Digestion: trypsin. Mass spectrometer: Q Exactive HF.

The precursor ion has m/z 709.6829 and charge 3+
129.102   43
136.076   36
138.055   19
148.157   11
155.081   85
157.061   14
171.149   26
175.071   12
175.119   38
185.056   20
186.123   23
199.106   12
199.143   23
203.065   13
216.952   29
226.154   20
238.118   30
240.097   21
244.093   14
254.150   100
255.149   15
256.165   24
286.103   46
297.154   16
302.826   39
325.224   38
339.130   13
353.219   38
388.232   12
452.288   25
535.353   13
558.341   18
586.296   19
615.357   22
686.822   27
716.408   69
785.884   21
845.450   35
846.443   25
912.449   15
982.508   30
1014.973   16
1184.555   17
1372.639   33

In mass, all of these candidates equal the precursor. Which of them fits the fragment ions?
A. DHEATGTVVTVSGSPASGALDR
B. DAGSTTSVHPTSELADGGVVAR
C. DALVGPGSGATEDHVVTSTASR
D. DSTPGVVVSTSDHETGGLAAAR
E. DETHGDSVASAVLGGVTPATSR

D, namely DSTPGVVVSTSDHETGGLAAAR. The number of matched b and y ions is 1 for A, 3 for B, 1 for C, 13 for D and 2 for E.

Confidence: 99%
Fragment matches: a2 175.071, y1 175.119, b2-H2O 185.056, b2 203.065, PGV internal 254.150, GVV internal 256.165, b3-H2O 286.103, PGVV internal 353.219, y4 388.232, PGVVV internal 452.288, y6 558.341, y7 615.357, y14++ 686.822, y8 716.408, y16++ 785.884, y9 845.450, y19++ 912.449, y10 982.508, y12 1184.555, y14 1372.639